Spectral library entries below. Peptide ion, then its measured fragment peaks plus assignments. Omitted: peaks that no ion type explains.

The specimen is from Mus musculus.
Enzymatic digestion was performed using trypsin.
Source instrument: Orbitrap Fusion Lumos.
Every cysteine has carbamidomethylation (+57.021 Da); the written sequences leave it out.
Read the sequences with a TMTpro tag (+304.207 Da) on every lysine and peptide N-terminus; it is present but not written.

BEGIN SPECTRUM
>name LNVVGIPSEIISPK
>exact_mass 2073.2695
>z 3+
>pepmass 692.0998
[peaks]
787.503:100% b5
548.375:68% y2
900.588:51% b6
635.408:42% y3
631.413:42% b3
314.136:34% internal PSE
451.322:33% y1
296.126:27% internal PSE-H2O
532.344:26% b2
730.482:26% b4
427.221:15% internal IPSE
748.494:14% y4
167.082:13% internal PS-H2O
418.301:13% b1
274.692:12% y2^2
185.093:12% internal PS
872.594:12% a6
603.420:12% a3
157.098:8% internal VG
305.216:8% cleaved tag
365.745:6% y4-H2O^2
390.307:4% a1
617.398:4% y3-H2O
102.056:3% immonium E
201.126:3% internal IS
215.140:3% internal EI-CO
861.573:3% y5
318.209:2% y3^2
243.136:2% internal EI
540.307:2% internal PSEII
217.083:2% internal SE
330.168:2% internal SEI
504.346:2% a2
199.072:2% internal SE-H2O
1077.660:2% y7
END SPECTRUM
Chance of being right: 99%

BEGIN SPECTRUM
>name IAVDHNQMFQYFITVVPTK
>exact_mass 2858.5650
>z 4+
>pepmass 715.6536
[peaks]
120.081:100% immonium F
744.888:93% b10^2
649.423:92% y3
541.802:80% b7^2
607.322:64% b8^2
451.321:57% y1
110.072:52% immonium H
136.076:45% immonium Y
680.858:40% b9^2
826.418:40% b11^2
552.369:28% y2
104.053:21% immonium M
325.219:20% y3^2
418.302:18% b1
748.496:16% y4
305.217:15% cleaved tag
477.771:13% b6^2
703.437:13% b4
101.072:12% immonium Q
215.142:10% internal IT
899.965:9% b12^2
588.403:8% b3
840.505:8% b5
817.916:8% b11-NH3^2
420.749:8% b5^2
END SPECTRUM
Chance of being right: 99%

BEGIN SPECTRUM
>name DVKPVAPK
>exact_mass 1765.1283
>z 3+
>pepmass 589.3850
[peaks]
548.375:100% y2
420.235:60% b1
305.217:51% cleaved tag
619.412:31% y3
815.537:31% y5
451.321:30% y1
476.315:21% b3^2
519.313:15% b2
609.891:15% b6^2
392.250:14% a1
END SPECTRUM
Chance of being right: 99%